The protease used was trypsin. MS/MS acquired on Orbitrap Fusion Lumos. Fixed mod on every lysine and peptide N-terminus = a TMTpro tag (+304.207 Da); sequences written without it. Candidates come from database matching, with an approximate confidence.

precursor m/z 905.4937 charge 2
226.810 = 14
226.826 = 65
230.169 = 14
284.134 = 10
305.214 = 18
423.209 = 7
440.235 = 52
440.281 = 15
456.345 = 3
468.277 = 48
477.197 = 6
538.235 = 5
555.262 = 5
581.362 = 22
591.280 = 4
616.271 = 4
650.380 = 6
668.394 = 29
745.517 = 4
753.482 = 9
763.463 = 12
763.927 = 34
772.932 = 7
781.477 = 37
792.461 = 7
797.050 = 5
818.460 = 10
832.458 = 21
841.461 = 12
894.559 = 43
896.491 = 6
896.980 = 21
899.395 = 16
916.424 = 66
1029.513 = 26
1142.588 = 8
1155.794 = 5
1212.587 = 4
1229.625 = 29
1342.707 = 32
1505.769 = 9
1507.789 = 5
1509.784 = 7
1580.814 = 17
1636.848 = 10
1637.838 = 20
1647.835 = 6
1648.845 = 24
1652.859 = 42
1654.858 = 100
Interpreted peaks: y2+ = 284.134 | y3+ = 440.235 | y4+ = 555.262 | y7+ = 916.424 | y8+ = 1029.513 | y9+ = 1142.588 | y10+ = 1229.625 | y11+ = 1342.707 | b1+ = 468.277 | b2+ = 581.362 | b3+ = 668.394 | b4+ = 781.477 | b5+ = 894.559 | b10++ = 763.927 | b11++ = 832.458 | y3-NH3+ = 423.209 | y4-NH3+ = 538.235 | y7-NH3+ = 899.395 | y10-NH3+ = 1212.587 | b3-H2O+ = 650.380 | b4-H2O+ = 763.463 | a1+ = 440.281 | a4+ = 753.482 | parent-H2O++ = 896.491 | parent-NH3++ = 896.980 | int PYTD = 477.197 | cleaved tag = 305.214
Best hit: YLSLLPYTDRHQ (firm)
Formula: C77[13C]7H129N19[15N]2O23
Calculated monoisotopic mass: 1808.9746 Da
Share of listed intensity explained: 60%
Cleavages seen: 9 of 11
Observed mass: 1808.973 Da